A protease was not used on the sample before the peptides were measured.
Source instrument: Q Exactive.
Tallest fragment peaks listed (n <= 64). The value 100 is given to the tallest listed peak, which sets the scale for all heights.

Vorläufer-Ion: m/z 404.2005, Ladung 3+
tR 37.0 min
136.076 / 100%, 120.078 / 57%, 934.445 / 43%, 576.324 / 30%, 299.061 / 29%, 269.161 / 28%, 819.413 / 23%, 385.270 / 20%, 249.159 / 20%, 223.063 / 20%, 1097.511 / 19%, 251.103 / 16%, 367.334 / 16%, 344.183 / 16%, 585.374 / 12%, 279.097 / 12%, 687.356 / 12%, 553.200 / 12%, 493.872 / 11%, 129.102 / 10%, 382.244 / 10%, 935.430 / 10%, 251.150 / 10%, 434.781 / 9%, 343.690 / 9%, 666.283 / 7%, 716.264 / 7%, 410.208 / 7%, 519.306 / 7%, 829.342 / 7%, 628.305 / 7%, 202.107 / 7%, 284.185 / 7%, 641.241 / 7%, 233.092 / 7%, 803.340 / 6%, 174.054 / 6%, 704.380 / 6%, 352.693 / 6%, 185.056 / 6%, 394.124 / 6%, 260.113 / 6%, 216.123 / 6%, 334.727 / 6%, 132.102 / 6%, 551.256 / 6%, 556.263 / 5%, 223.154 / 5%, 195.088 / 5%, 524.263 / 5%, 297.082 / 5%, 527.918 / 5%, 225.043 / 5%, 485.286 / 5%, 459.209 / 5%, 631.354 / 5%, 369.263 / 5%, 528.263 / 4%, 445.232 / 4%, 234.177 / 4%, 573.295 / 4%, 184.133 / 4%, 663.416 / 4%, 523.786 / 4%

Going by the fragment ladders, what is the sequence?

The precursor ion (m/z 404.2005, charge 3+) has a neutral mass of 1209.580 Da.

y series from the C-terminal end, starting value H2O + H+ (19.018):
y1 132.102: +113.084 = L/I
y2 269.161: +137.059 = H
y3 382.244: +113.083 = L/I
y4 519.306: +137.062 = H
y5 576.324: +57.018 = G
y6 704.380: +128.056 = Q
y7 819.413: +115.033 = D
y8 934.445: +115.032 = D
y9 1097.511: +163.066 = Y
Between the last y ion and the whole peptide (MH+): 113.08 = L/I

The spectrum matches IYDDQGHIHL, whose calculated mass is 1209.578 Da. Caveat: nothing in these steps tells L from I.

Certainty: 99%
Peak identities: y1+ at 132.102, Y immonium at 136.076, GH internal at 195.088, a2+ at 249.159, YD-CO internal at 251.103, y2-H2O+ at 251.150, y2+ at 269.161, YD internal at 279.097, y6-NH3++ at 344.183, y6++ at 352.693, y3+ at 382.244, YDD internal at 394.124, y7++ at 410.208, GHIH internal at 445.232, y8-NH3++ at 459.209, y4+ at 519.306, y5+ at 576.324, y6-NH3+ at 687.356, y6+ at 704.380, y7+ at 819.413, b7+ at 829.342, y8+ at 934.445, y9+ at 1097.511